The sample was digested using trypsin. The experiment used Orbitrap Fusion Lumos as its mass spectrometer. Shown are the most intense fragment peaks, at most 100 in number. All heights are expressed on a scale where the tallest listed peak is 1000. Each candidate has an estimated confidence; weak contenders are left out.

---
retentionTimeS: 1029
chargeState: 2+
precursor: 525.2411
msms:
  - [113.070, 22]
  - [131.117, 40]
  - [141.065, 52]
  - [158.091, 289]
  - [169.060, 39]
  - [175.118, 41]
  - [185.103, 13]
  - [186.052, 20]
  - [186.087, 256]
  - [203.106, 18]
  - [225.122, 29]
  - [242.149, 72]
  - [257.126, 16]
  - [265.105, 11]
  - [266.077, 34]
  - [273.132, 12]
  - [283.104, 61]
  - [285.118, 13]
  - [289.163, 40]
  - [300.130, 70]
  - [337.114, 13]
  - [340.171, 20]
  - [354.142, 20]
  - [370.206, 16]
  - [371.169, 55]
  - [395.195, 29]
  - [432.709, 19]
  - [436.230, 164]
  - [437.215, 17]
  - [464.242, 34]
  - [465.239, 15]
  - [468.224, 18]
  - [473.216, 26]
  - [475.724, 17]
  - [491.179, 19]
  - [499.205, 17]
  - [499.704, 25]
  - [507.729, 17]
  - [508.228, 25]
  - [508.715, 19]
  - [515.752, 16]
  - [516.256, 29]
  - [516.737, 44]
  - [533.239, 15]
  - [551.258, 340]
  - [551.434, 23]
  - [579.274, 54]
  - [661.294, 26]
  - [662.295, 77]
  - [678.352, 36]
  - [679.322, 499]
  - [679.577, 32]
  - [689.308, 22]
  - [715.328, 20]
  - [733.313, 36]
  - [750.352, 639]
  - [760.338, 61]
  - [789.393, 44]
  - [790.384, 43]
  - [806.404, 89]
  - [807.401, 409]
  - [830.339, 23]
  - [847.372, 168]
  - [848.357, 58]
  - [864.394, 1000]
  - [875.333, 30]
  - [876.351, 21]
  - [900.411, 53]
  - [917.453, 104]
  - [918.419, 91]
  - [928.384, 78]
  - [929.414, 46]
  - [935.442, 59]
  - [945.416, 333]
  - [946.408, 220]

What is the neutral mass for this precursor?
Neutral mass: 1048.468 Da; formula: (m/z − 1.00728) × 2.

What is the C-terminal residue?
Arginine (R).

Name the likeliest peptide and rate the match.
NANAQDFNR - 99%

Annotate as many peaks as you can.
ion	m/z
y1	175.118
y2	289.163
y3	436.230
y4	551.258
y5	679.322
y6	750.352
y7	864.394
y7^2	432.709
y8	935.442
y8^2	468.224
b2	186.087
b3	300.130
b4	371.169
y4-18	533.239
y5-18	661.294
y5-17	662.295
y6-17	733.313
y7-17	847.372
y8-17	918.419
b2-17	169.060
b3-17	283.104
b4-17	354.142
a2	158.091
precursor-17^2	516.737
int(ANA)	257.126